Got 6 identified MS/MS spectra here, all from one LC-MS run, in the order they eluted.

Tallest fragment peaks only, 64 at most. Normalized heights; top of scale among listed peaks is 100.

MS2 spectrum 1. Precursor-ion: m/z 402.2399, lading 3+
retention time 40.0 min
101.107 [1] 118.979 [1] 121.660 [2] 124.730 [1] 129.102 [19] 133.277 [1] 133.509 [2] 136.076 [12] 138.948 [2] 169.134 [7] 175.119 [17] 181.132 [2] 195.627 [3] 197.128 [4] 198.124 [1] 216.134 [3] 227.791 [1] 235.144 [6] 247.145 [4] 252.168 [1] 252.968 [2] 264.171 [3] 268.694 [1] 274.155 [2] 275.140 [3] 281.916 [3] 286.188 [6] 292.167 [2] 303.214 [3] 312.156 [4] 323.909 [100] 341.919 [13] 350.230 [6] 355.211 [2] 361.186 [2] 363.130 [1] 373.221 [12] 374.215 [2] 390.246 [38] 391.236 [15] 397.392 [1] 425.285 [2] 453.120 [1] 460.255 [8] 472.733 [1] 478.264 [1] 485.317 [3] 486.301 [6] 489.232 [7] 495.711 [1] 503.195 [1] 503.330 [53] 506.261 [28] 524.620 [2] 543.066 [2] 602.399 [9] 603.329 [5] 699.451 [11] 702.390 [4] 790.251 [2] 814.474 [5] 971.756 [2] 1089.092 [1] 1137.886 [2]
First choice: KYVDPVISKR
Reliability: confident, 99%
Precursor mass error: +0.3 ppm
Bond coverage: 8 of 9
Species: Homo sapiens
Neutral mass: 1203.698 Da
Assigned peaks: y1+ at 175.12 | y2+ at 303.21 | y3+ at 390.25 | y3++ at 195.63 | y4+ at 503.33 | y4++ at 252.17 | y5+ at 602.40 | y6+ at 699.45 | y6++ at 350.23 | y7+ at 814.47 | b2+ at 292.17 | b3+ at 391.24 | b4+ at 506.26 | y2-NH3+ at 286.19 | y4-H2O+ at 485.32 | y4-NH3+ at 486.30 | b2-H2O+ at 274.16 | b2-NH3+ at 275.14 | b3-H2O+ at 373.22 | b4-NH3+ at 489.23 | a1+ at 101.11 | a2+ at 264.17 | a4+ at 478.26 | int(PV-CO) at 169.13 | int(PV) at 197.13 | int(SK-H2O) at 198.12 | int(SK) at 216.13 | int(VDP) at 312.16 | imm. Y at 136.08

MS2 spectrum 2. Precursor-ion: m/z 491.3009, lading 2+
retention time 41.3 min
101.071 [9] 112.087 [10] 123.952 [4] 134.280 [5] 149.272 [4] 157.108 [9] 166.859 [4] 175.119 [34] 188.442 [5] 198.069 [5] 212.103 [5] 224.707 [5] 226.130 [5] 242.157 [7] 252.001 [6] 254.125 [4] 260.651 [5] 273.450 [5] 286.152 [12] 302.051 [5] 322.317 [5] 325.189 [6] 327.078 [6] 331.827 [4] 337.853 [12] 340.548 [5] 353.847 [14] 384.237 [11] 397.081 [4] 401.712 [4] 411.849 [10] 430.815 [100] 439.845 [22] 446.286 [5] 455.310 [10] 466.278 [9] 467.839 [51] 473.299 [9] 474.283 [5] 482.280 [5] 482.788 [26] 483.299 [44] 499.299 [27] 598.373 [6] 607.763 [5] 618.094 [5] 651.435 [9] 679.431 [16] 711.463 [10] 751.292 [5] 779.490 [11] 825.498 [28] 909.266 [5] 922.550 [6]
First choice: RNLVPVQR
Reliability: confident, 99%
Precursor mass error: -0.7 ppm
Bond coverage: 6 of 7
Neutral mass: 980.587 Da
Assigned peaks: y1+ at 175.12 | y4+ at 499.30 | y5+ at 598.37 | y6+ at 711.46 | y7+ at 825.50 | b3+ at 384.24 | b4+ at 483.30 | b4++ at 242.16 | b6+ at 679.43 | y1-H2O+ at 157.11 | y2-NH3+ at 286.15 | y4-NH3+ at 482.28 | b2-NH3+ at 254.13 | b4-NH3+ at 466.28 | a4+ at 455.31 | a6+ at 651.44 | precursor-NH3++ at 482.79 | int(PVQ) at 325.19 | imm. Q at 101.07 | imm. R-NH3 at 112.09

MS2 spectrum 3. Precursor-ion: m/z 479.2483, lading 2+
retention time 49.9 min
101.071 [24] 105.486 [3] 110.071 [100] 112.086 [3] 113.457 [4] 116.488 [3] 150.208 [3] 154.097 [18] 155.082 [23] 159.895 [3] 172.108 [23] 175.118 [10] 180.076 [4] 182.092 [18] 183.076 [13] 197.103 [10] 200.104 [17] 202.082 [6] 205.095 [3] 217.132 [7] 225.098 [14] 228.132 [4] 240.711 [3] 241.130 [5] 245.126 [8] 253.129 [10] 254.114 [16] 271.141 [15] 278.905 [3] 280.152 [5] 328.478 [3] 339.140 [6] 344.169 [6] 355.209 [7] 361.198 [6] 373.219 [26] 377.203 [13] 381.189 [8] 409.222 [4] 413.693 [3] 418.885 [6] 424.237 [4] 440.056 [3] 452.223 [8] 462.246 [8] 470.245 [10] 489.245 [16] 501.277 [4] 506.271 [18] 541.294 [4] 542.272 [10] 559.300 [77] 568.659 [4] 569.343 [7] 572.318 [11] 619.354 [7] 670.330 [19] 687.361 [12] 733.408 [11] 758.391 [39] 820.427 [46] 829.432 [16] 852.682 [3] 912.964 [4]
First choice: QAAQPTRW
Reliability: confident, 99%
Precursor mass error: -0.8 ppm
Bond coverage: 7 of 7
Species: Homo sapiens
Neutral mass: 956.482 Da
Assigned peaks: y1+ at 205.10 | y2+ at 361.20 | y3+ at 462.25 | y4+ at 559.30 | y4++ at 280.15 | y5+ at 687.36 | y6+ at 758.39 | y7+ at 829.43 | b2+ at 200.10 | b3+ at 271.14 | b7++ at 377.20 | y2-NH3+ at 344.17 | y4-H2O+ at 541.29 | y4-NH3+ at 542.27 | y5-NH3+ at 670.33 | b2-H2O+ at 182.09 | b2-NH3+ at 183.08 | b3-H2O+ at 253.13 | b3-NH3+ at 254.11 | b4-H2O+ at 381.19 | a1+ at 101.07 | a2+ at 172.11 | precursor-H2O++ at 470.25 | int(PTR) at 355.21 | imm. R-NH3 at 112.09

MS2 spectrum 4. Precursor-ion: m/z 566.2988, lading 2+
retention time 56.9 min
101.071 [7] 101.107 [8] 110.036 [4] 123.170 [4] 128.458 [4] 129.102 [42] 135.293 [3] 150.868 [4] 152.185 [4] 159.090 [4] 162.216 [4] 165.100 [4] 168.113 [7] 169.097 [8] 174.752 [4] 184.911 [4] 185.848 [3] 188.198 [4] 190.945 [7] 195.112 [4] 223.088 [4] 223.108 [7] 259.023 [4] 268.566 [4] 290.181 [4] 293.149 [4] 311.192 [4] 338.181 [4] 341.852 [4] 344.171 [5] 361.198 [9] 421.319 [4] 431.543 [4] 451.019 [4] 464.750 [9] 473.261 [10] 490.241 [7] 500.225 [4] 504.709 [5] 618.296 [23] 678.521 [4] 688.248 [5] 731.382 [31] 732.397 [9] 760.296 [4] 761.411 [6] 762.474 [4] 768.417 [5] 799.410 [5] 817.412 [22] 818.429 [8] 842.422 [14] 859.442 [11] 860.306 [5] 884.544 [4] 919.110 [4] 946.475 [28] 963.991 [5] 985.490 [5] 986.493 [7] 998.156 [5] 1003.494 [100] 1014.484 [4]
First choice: KGSQLQERW
Reliability: confident, 99%
Precursor mass error: -0.2 ppm
Bond coverage: 7 of 8
Species: Homo sapiens
Neutral mass: 1130.583 Da
Assigned peaks: y2+ at 361.20 | y3+ at 490.24 | y4+ at 618.30 | y5+ at 731.38 | y6+ at 859.44 | y7+ at 946.48 | y8+ at 1003.49 | y2-NH3+ at 344.17 | y6-NH3+ at 842.42 | y8-H2O+ at 985.49 | b2-H2O+ at 168.11 | b2-NH3+ at 169.10 | a1+ at 101.11 | imm. Q at 101.07 | imm. W at 159.09

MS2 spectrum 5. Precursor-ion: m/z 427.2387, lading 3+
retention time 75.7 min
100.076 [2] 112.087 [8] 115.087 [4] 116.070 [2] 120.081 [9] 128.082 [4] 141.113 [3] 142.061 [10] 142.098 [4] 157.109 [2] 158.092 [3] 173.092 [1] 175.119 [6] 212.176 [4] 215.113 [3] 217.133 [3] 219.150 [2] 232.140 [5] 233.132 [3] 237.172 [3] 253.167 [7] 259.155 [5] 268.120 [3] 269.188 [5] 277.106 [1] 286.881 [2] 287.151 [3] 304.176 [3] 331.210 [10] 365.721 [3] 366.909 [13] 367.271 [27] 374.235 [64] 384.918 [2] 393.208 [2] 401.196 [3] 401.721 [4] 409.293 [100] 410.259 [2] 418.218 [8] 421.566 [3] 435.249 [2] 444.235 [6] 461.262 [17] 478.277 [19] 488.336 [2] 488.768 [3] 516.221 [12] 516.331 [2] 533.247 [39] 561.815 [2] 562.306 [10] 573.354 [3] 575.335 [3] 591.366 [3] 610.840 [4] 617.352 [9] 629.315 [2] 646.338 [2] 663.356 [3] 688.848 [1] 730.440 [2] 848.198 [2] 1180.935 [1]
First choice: RFNDLRFVGR
Reliability: confident, 99%
Precursor mass error: -0.2 ppm
Bond coverage: 9 of 9
Neutral mass: 1278.694 Da
Assigned peaks: y1+ at 175.12 | y2+ at 232.14 | y3+ at 331.21 | y4+ at 478.28 | y6++ at 374.24 | y8++ at 488.77 | y9++ at 562.31 | b2+ at 304.18 | b3+ at 418.22 | b4+ at 533.25 | b5+ at 646.34 | b6++ at 401.72 | y1-H2O+ at 157.11 | y1-NH3+ at 158.09 | y2-NH3+ at 215.11 | y5-NH3+ at 617.35 | y6-NH3+ at 730.44 | y6-NH3++ at 365.72 | b2-NH3+ at 287.15 | b3-NH3+ at 401.20 | b4-NH3+ at 516.22 | b5-NH3+ at 629.32 | b6-NH3++ at 393.21 | precursor-NH3+++ at 421.57 | int(LRFV) at 516.33 | imm. R-NH3 at 112.09 | imm. F at 120.08

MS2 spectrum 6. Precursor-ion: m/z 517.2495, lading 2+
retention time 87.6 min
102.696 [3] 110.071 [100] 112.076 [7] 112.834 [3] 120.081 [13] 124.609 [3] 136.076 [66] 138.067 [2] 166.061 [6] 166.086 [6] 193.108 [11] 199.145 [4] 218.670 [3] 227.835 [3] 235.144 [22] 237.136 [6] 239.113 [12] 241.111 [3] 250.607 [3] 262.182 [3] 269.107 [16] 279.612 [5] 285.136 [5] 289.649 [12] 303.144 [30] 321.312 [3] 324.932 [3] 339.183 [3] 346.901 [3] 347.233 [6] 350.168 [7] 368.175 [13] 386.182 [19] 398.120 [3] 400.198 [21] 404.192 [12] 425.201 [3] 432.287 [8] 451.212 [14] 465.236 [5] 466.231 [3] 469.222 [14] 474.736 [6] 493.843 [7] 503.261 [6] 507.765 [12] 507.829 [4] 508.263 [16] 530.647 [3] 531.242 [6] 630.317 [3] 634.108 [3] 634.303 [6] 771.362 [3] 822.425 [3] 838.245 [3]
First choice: YVHMVTHF
Reliability: confident, 99%
Precursor mass error: -0.7 ppm
Bond coverage: 6 of 7
Species: Homo sapiens
Neutral mass: 1032.484 Da
Assigned peaks: y1+ at 166.09 | y2+ at 303.14 | y3+ at 404.19 | y4+ at 503.26 | y5+ at 634.30 | y6+ at 771.36 | y6++ at 386.18 | b3+ at 400.20 | b4+ at 531.24 | b5+ at 630.32 | y2-H2O+ at 285.14 | a2+ at 235.14 | int(VH) at 237.14 | int(TH) at 239.11 | int(HM-CO) at 241.11 | int(HM) at 269.11 | int(VHM) at 368.18 | int(HMVT) at 469.22 | imm. H at 110.07 | imm. F at 120.08 | imm. Y at 136.08

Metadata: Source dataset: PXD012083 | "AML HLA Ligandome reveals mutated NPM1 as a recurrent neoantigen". Taxonomy: Homo sapiens. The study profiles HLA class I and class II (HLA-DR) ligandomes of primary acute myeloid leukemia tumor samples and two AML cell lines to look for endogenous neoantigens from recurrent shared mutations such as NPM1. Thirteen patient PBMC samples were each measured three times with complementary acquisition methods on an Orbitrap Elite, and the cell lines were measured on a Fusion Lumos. Recorded for this sample: material: peripheral blood mononuclear cells; clinical group: acute myeloid leukemia; extract: HLA-bound peptides (immunoprecipitation). Proteolytic digestion was not part of the sample preparation. Acquired with HCD fragmentation.